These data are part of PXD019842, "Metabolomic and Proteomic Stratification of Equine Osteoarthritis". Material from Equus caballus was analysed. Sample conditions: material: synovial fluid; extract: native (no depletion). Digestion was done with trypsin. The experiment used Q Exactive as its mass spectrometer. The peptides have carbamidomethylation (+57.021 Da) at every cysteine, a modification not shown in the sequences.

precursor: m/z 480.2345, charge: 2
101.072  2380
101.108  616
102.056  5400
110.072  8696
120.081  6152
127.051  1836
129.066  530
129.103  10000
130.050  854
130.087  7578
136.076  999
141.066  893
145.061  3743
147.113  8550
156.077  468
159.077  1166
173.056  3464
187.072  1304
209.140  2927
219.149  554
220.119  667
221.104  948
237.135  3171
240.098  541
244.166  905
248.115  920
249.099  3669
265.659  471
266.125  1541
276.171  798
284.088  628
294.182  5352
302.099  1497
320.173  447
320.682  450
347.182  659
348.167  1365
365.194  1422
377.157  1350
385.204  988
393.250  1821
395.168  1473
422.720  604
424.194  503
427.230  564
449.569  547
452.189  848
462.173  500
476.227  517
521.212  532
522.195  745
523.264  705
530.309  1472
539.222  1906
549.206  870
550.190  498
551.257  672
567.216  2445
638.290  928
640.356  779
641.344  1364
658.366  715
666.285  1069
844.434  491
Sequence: DGEQHVFK
Confidence in the match: almost certain
Theoretical neutral mass: 958.4508 Da; Intensity explained: 81%; Source protein: Complement factor B (CFB, A0A3Q2IDD2); Position in protein: 447-454; Taxon: Equus caballus; Order taken from the database: none
Peak assignments: {"101.072": "Imm-Q", "101.108": "Imm-K", "102.056": "Imm-E", "110.072": "Imm-H", "120.081": "Imm-F", "129.103": "y1-H2O+", "130.087": "y1-NH3+", "145.061": "a2+", "147.113": "y1+", "159.077": "GE-CO internal", "173.056": "b2+", "187.072": "GE internal", "209.140": "HV-CO internal", "237.135": "HV internal", "265.659": "y4++", "266.125": "QH internal", "276.171": "y2-H2O+", "284.088": "b3-H2O+", "294.182": "y2+", "302.099": "b3+", "365.194": "QHV internal", "377.157": "EQH-H2O internal", "385.204": "y6-H2O++", "393.250": "y3+", "395.168": "EQH internal", "422.720": "y7++", "452.189": "GEQH internal", "530.309": "y4+", "539.222": "a5+", "549.206": "b5-H2O+", "550.190": "b5-NH3+", "567.216": "b5+", "638.290": "a6+", "641.344": "y5-NH3+", "658.366": "y5+", "666.285": "b6+", "844.434": "y7+"}